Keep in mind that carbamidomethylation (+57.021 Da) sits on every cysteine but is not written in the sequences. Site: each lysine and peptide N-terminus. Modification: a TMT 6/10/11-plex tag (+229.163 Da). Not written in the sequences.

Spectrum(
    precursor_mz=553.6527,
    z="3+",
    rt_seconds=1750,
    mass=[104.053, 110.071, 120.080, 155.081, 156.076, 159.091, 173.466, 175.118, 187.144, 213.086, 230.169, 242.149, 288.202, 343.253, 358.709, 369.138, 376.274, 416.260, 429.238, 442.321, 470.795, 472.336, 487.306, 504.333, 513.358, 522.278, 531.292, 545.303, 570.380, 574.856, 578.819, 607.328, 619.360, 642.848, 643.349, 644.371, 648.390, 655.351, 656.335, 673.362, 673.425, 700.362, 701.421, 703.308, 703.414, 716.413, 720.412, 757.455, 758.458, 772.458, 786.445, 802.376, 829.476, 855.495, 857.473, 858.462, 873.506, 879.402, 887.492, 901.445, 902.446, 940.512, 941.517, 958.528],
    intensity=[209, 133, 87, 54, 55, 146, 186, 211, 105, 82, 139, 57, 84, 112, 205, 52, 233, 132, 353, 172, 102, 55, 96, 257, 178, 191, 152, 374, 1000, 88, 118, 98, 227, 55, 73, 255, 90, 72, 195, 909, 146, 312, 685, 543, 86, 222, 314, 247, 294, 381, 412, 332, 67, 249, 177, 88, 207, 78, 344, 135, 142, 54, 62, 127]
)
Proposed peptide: LVAGMATLQEQLR
Posterior probability: 99%
Modifications: only the fixed ones | Formula: C69[13C]4H128N19[15N]O21S | Calculated mass: 1657.9388 Da | Mass error: -1.5 ppm | Share of listed intensity explained: 50% | Cleavages seen: 12 of 12 | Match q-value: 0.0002 | Measured neutral mass: 1657.936 Da | Residues whose order the peaks leave open: none
Fragment assignments: {"104.053": "M immonium", "175.118": "y1", "230.169": "whole tag", "242.149": "int LQ", "288.202": "y2", "343.253": "b1", "416.260": "y3", "442.321": "b2", "513.358": "b3", "545.303": "y4", "570.380": "b4", "655.351": "y5-H2O", "656.335": "y5-NH3", "673.362": "y5", "673.425": "a5", "701.421": "b5", "772.458": "b6", "786.445": "y6", "855.495": "b7-H2O", "873.506": "b7", "887.492": "y7", "940.512": "y8-H2O", "941.517": "y8-H2O+i", "958.528": "y8"}
Probable second peptide in the scan: TEFIHWIQDVPDQK, charge 4, m/z 554.30; its peaks: y1 376.274, y2 504.333, b3 607.328, y3 619.360, y4 716.413, b4 720.412, b5 857.473

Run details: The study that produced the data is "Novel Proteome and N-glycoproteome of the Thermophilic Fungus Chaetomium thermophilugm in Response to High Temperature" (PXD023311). The sample comes from Thermochaetoides thermophila. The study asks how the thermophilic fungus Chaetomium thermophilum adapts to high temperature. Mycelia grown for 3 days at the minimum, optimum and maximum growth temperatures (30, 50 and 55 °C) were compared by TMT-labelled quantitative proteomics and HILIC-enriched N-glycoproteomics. Sample conditions: strain: CGMCC 3.17990; material: mycelium; medium: CCM medium; time: 3 days growth; temperature: 30, 50 and 55 °C mixed in one TMT set; fraction: 3. Cleavage enzyme: trypsin. Acquired on Q Exactive Plus with HCD.